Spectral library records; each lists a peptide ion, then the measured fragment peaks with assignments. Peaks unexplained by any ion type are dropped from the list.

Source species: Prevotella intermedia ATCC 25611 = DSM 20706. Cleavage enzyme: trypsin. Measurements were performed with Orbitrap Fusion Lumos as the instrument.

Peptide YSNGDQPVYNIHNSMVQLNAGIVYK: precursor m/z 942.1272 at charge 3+
110.0709[11] = imm. H
129.1019[26] = y1-H2O
136.0753[100] = imm. Y
147.1124[18] = y1
223.1075[22] = a2
251.1026[12] = b2
287.0988[13] = int(NGD)
310.1760[31] = y2
409.2443[21] = y3
474.2347[16] = int(PVYN)
537.1938[13] = b5
579.3491[16] = y5
764.4271[17] = y7
877.5126[15] = y8
900.9741[11] = y16++
982.5066[13] = y17++
1005.5705[17] = y9
1072.0527[12] = y19-NH3++
1080.5670[33] = y19++
1081.0679[49] = y19++ iso1
1104.6389[13] = y10
1322.7142[13] = y12
1436.7576[16] = y13
1573.8123[20] = y14
Est. probability: 99%